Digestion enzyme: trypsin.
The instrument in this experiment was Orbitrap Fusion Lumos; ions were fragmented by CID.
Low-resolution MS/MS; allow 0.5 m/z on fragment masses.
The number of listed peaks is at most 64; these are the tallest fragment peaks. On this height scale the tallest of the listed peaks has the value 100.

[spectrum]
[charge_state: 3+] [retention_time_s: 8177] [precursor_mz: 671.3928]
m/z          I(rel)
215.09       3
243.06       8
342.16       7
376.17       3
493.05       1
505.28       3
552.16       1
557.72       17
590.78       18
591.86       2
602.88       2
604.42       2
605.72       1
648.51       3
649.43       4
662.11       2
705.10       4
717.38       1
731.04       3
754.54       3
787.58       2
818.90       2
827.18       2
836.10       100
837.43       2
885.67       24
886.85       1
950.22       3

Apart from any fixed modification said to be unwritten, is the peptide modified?
Yes, namely a TMT 6/10/11-plex tag on K15.

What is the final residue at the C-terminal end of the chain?
K = lysine.

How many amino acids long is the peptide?
Residues: 15.

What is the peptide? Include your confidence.
IEVPLYSLLEQTHLK[TMT6plex]
Probability: 99%

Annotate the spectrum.
215.09 a2
243.06 b2
342.16 b3
376.17 y1
557.72 y12+++
590.78 y13+++
649.43 y9++
731.04 y10++
836.10 y12++
837.43 y5-H2O
885.67 y13++
950.22 y14++

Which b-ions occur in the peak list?
b2 and b3.

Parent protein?
Heat shock protein 105 kDa (HSPH1, Q92598), residues 317 to 331.

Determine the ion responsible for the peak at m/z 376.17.
m/z 376.17 is y1: the last residue (K), charge 1+.

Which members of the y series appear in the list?
y1, y9, y10, y12, y13 and y14.